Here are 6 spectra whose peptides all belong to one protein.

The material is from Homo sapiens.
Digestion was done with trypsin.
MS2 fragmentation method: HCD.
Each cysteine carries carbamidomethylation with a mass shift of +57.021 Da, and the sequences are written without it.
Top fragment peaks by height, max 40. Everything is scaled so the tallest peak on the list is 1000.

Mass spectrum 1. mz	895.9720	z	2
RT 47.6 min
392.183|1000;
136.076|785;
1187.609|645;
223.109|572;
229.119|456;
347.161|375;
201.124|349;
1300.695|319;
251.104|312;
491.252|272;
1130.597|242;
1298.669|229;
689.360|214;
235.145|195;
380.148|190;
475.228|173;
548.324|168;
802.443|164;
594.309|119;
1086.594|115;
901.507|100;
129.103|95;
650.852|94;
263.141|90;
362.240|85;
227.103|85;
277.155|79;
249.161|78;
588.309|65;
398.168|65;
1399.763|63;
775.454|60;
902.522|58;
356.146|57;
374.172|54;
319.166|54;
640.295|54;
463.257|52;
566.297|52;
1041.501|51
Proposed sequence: DLYVLGPEEQVWSKK - 0.99
Assigned peaks:
y1-H2O	129.103
immonium Y	136.076
a2	201.124
int(PE)	227.103
b2	229.119
int(YV-CO)	235.145
int(LY-CO)	249.161
int(YV)	263.141
int(LY)	277.155
int(PEE)	356.146
y3	362.240
b3-H2O	374.172
b3	392.183
a4	463.257
b4	491.252
y4	548.324
y10++	594.309
y11++	650.852
y6	775.454
y9	1130.597
y10	1187.609
y11	1300.695
y12	1399.763

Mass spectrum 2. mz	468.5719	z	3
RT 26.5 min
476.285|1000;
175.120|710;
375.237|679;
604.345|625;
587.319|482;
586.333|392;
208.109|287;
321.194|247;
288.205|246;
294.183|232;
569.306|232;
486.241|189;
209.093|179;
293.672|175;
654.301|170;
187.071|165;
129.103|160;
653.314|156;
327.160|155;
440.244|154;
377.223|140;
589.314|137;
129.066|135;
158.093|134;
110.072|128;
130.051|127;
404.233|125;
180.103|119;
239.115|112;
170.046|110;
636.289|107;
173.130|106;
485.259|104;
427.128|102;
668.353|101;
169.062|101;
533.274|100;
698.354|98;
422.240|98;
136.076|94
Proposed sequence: QPLM(+15.99)QGEQTSIR - 0.99
Assigned peaks:
y1-NH3	158.093
int(GE-H2O)	169.062
y1	175.120
int(GE)	187.071
b2-H2O	208.109
b2-NH3	209.093
y2	288.205
y5-H2O++	293.672
b3-H2O	321.194
y3	375.237
b4-CH4SO	422.240
y4	476.285
b4	486.241
y5-H2O	586.333
y5-NH3	587.319
y5	604.345
b6-H2O	653.314
b6-NH3	654.301

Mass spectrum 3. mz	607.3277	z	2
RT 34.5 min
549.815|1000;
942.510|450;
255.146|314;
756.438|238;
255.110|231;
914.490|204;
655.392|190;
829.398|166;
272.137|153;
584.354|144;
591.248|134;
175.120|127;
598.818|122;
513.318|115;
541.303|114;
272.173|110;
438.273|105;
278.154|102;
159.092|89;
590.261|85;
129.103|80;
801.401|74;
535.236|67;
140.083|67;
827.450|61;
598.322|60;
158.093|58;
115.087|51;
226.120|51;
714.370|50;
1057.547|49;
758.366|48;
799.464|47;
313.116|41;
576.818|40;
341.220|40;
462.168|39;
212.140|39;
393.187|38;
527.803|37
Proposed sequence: DRWTAAGALPR - 0.99
Assigned peaks:
y1-NH3	158.093
immonium W	159.092
y1	175.120
b2-NH3	255.110
y2-NH3	255.146
b2	272.137
y2	272.173
y5	513.318
y10-NH3++	541.303
y10++	549.815
y6	584.354
p-H2O++	598.322
p-NH3++	598.818
y7	655.392
y8	756.438
b7	758.366
a8	801.401
b8	829.398

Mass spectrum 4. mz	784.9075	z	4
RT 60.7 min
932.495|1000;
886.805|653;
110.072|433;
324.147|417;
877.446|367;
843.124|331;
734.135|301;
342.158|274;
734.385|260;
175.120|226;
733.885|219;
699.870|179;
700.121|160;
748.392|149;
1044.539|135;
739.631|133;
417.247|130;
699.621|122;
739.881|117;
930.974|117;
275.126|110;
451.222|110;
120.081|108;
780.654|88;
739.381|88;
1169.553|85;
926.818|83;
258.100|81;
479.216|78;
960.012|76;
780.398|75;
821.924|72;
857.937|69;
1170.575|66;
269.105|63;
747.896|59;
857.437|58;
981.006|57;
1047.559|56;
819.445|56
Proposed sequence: FGHHMAVLRGAVFAFLGRYEPFSEIER - 0.99
Assigned peaks:
immonium H	110.072
immonium F	120.081
y1	175.120
int(HH)	275.126
b3-H2O	324.147
b3	342.158
y3	417.247
a4	451.222
b4	479.216
y24++++	699.621
y24++++ isotope	699.870
y24++++ 2nd isotope	700.121
y25++++	733.885
y25++++ isotope	734.135
y25++++ 2nd isotope	734.385
b14-NH3++	739.381
b14-NH3++ isotope	739.881
b14++	747.896
y6	780.398
p-NH3++++	780.654
y21+++	819.445
y13++	821.924
y22+++	843.124
y14++	857.437
y14++ isotope	857.937
y7	877.446
y23+++	886.805
y15++	930.974
y24+++	932.495
y18++	1044.539
y9	1169.553

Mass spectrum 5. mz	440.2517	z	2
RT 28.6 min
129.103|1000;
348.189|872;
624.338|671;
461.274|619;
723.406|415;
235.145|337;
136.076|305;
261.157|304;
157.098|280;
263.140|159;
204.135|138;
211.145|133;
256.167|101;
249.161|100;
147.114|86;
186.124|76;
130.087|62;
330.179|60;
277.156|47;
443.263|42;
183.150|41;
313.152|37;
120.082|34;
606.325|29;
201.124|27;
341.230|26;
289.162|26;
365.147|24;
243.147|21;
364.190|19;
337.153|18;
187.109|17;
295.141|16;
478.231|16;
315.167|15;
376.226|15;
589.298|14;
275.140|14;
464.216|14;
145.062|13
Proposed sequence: GVVYISGGK - 0.99
Assigned peaks:
a2	129.103
y1-NH3	130.087
immonium Y	136.076
int(SG)	145.062
y1	147.114
b2	157.098
y2-H2O	186.124
y2-NH3	187.109
int(IS)	201.124
y2	204.135
int(VY-CO)	235.145
y3-H2O	243.147
int(YI-CO)	249.161
b3	256.167
y3	261.157
int(VY)	263.140
int(YI)	277.156
int(ISGG)	315.167
y4-H2O	330.179
y4	348.189
int(YIS)	364.190
int(VYI)	376.226
y5-H2O	443.263
y5	461.274
y6-H2O	606.325
y6	624.338
y7	723.406

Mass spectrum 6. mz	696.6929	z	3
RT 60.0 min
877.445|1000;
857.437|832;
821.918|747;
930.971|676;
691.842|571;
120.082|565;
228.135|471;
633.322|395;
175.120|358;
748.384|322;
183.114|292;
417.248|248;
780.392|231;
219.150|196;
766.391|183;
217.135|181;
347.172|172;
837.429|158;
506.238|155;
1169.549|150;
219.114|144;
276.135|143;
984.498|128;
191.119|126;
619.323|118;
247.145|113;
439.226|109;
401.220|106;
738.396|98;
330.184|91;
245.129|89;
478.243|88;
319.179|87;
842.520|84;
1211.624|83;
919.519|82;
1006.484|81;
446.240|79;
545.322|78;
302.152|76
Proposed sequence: GAVFAFLGRYEPFSEIER - 0.99
Assigned peaks:
immonium F	120.082
y1	175.120
int(FA-CO)	191.119
int(PF-CO)	217.135
int(FA)	219.114
int(VF-CO)	219.150
b3	228.135
int(PF)	245.129
int(VF)	247.145
y3	417.248
y7++	439.226
b5	446.240
int(GRYE)	506.238
y5	633.322
y11++	691.842
y12++	748.384
y6	780.392
y13++	821.918
y14++	857.437
y7	877.445
b9	919.519
y15++	930.971
y8	1006.484
y9	1169.549
b11	1211.624

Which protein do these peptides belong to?
Kelch-like protein 34 (KLHL34, Q8N239).

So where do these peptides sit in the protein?
QPLMQGEQTSIR (265-276), DRWTAAGALPR (451-461), GVVYISGGK (474-482), DLYVLGPEEQVWSKK (495-509), FGHHMAVLRGAVFAFLGRYEPFSEIER (517-543), GAVFAFLGRYEPFSEIER (526-543).

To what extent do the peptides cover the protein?
covered=74; length=644 residues; coverage=11%